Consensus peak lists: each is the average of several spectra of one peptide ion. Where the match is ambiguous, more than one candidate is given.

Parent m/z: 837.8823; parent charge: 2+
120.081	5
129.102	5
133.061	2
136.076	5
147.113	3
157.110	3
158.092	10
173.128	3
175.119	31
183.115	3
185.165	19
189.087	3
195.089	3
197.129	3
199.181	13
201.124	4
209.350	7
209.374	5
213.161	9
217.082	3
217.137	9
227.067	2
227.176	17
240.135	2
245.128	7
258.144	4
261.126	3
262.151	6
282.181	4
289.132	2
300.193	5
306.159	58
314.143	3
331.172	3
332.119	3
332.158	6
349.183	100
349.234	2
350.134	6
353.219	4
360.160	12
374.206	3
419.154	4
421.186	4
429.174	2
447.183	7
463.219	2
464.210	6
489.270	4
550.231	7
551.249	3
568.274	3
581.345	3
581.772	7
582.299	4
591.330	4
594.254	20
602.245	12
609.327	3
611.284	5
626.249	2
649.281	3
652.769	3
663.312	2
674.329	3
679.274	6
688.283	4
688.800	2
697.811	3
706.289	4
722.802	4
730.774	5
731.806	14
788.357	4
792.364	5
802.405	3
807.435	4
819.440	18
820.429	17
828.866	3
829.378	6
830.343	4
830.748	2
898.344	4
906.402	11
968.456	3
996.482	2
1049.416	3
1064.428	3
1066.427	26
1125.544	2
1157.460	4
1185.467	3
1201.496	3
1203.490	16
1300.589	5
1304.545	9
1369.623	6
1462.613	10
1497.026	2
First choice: VISATHC(+57.02)NLEEDMR (0.99)
PTMs: carbamidomethylation on C7; Theoretical neutral mass: 1673.7501 Da; Intensity explained: 44%; Bonds covered: 13 of 13
Fragment annotation:
mz,ion
306.159,y2
175.119,y1
1066.427,y8
185.165,a2
1203.490,y9
731.806,y12++
602.245,y9++
906.402,y7
1462.613,y12
158.092,y1-NH3
213.161,b2
1304.545,y10
550.231,y4
679.274,y5
1369.623,b12
829.378,precursor-NH3++
792.364,y6
300.193,b3
788.357,y13++
282.181,b3-H2O
421.186,y3
722.802,y12-H2O++
591.330,b6-H2O
688.283,y11++
353.219,b4-H2O
201.124,internal IS
609.327,b6
828.866,precursor-H2O++
652.769,y10++
157.110,y1-H2O
1049.416,y8-NH3
1185.467,y9-H2O
581.345,a6
183.115,internal IS-H2O
173.128,internal IS-CO
289.132,y2-NH3
1125.544,b10
996.482,b9

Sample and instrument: In terms of species, the sample is from Escherichia coli. Which fragmentation method? HCD.